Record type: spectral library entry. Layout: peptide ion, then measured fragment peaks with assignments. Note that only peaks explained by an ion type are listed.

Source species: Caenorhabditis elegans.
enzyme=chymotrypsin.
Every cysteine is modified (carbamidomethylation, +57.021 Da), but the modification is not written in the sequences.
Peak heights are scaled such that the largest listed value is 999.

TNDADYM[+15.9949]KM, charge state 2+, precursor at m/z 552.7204
136.076	262	Y immonium
188.103	186	a2
216.098	764	b2
278.154	999	y2
302.098	346	int DAD
314.099	579	b3-17
331.125	482	b3
361.191	248	y3-64
425.189	550	y3
426.133	229	int DYM[+15.9949]
465.162	200	int DADY
524.254	294	y4-64
588.252	413	y4
639.280	326	y5-64
703.279	387	y5
710.318	272	y6-64
774.317	242	y6
825.345	458	y7-64
889.342	273	y7
Estimated confidence: 0.95
Other possibilities: TNDADYMKM[+15.9949] (confidence 0.05)

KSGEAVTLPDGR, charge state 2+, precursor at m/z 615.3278
187.072	62	int GE
198.124	79	b2-18
201.087	89	int EA
232.140	999	y2
345.141	89	int SGEA
384.189	85	b4-18
402.199	59	b4
427.194	177	y4-17
444.220	314	y4
473.236	56	b5
544.309	92	a6
557.303	76	y5
572.305	88	b6
658.352	643	y6
757.421	339	y7
786.438	88	b8
828.458	537	y8
957.501	143	y9
998.518	87	b10
1014.522	614	y10
1083.548	93	y11-18
1101.553	940	y11
Estimated confidence: 0.99

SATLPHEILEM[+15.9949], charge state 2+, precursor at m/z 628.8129
131.082	367	a2
159.077	297	b2
166.054	999	y1
207.124	96	int PH-28
235.119	715	int PH
242.114	451	b3-18
260.124	356	b3
267.109	104	int HE
277.086	642	y2-18
295.096	138	y2
355.198	88	b4-18
362.183	76	int HEI-18
364.162	603	int PHE
380.193	86	int HEI
449.251	190	int TLPH
477.246	570	int LPHE
590.330	368	int PHEIL
607.319	68	b6
708.366	91	a7
718.353	174	b7-18
736.361	308	b7
820.419	176	y7-64
831.434	115	b8-18
849.445	205	b8
866.406	61	y7-18
884.416	190	y7
962.528	83	b9
Estimated confidence: 0.99